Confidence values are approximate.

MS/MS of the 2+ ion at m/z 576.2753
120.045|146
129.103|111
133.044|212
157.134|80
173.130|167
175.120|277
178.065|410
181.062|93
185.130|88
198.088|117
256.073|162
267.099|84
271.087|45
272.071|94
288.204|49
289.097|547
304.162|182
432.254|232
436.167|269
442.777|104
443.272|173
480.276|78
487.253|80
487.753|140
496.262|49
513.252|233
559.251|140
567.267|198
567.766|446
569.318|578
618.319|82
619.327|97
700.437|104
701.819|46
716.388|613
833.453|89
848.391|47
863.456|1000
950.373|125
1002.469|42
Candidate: C(cam)QFFHKER (confidence 99%)
Mods: carbamidomethylation on C1; Molecular formula: C51H74N16O13S; Calculated mass: 1150.5342 Da; Explained intensity: 64%; Protein: Amyloid beta precursor like protein 2 (APLP2, Q06481); Species: Homo sapiens; Precursor neutral mass: 1150.536 Da; Stretches of unproven order: none
Peaks accounted for:
120.045|146 [?]
129.103|111 [?]
133.044|212 [a1]
157.134|80 [?]
173.130|167 [?]
175.120|277 [y1]
178.065|410 [?]
181.062|93 [?]
185.130|88 [?]
198.088|117 [?]
256.073|162 [?]
267.099|84 [?]
271.087|45 [b2-H2O]
272.071|94 [b2-NH3]
288.204|49 [?]
289.097|547 [b2]
304.162|182 [y2]
432.254|232 [y3]
436.167|269 [b3]
442.777|104 [?]
443.272|173 [?]
480.276|78 [?]
487.253|80 [y7-H2O^2+]
487.753|140 [y7-NH3^2+]
496.262|49 [y7^2+]
513.252|233 [?]
559.251|140 [?]
567.267|198 [parent-H2O^2+]
567.766|446 [parent-NH3^2+]
569.318|578 [y4]
618.319|82 [?]
619.327|97 [?]
700.437|104 [?]
701.819|46 [?]
716.388|613 [y5]
833.453|89 [?]
848.391|47 [b6]
863.456|1000 [y6]
950.373|125 [?]
1002.469|42 [?]

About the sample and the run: Source organism: Homo sapiens. The study compares the secreted proteins (secretome) of parental MDA-MB-231 breast cancer cells and a bone-tropic subclone (1833). Both were grown under normoxia or hypoxia for 24 h. Conditioned media were analysed by label-free proteomics (two repeats) and by SILAC with standard and reverse labelling (two repeats). Proteolysis was carried out with trypsin. Fragmentation type: HCD.